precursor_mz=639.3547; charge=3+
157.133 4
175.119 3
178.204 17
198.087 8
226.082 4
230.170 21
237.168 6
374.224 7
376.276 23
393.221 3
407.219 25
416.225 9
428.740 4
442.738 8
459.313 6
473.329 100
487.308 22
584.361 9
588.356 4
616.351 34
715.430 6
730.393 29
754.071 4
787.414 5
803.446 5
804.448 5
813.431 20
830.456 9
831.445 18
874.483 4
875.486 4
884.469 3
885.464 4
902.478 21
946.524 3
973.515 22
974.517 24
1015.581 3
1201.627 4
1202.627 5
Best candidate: [TMT6plex]-SGLENTAALDNQPK[TMT6plex]
Reliability: 0.99
Not ruled out: nothing close
PTMs: a TMT 6/10/11-plex tag on the N-terminus and a TMT 6/10/11-plex tag on K14
Calculated mass: 1915.0417 Da
Precursor error: +0.3 ppm
Bond coverage: 11 of 13
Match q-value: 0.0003
From protein: Melanoma inhibitory activity protein 2 (Mia2, Q91ZV0)
Observed mass: 1915.042 Da
Assigned peaks:
157.133 4 ?
175.119 3 ?
178.204 17 ?
198.087 8 ?
226.082 4 ?
230.170 21 intact tag
237.168 6 y2++
374.224 7 b2
376.276 23 y1
393.221 3 ?
407.219 25 y5-NH3++
416.225 9 ?
428.740 4 ?
442.738 8 ?
459.313 6 a3
473.329 100 y2
487.308 22 b3
584.361 9 y3-NH3
588.356 4 a4
616.351 34 b4
715.430 6 y4
730.393 29 b5
754.071 4 ?
787.414 5 ?
803.446 5 a6
804.448 5 a6 M+1
813.431 20 b6-H2O
830.456 9 y5
831.445 18 b6
874.483 4 a7
875.486 4 a7 M+1
884.469 3 b7-H2O
885.464 4 ?
902.478 21 b7
946.524 3 ?
973.515 22 b8
974.517 24 b8 M+1
1015.581 3 ?
1201.627 4 b10
1202.627 5 b10 M+1

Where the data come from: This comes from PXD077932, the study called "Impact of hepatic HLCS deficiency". The sample was taken from Mus musculus. Sample details: run type: fraction series; material: liver; genotype: Hlcs floxed; time: 24 h fasted; tmt mix: eGFP-injected control and iCre-injected Hlcs liver knockout; fraction: 15. The proteins were cleaved with trypsin. Run on Orbitrap Fusion Lumos, fragmented with HCD.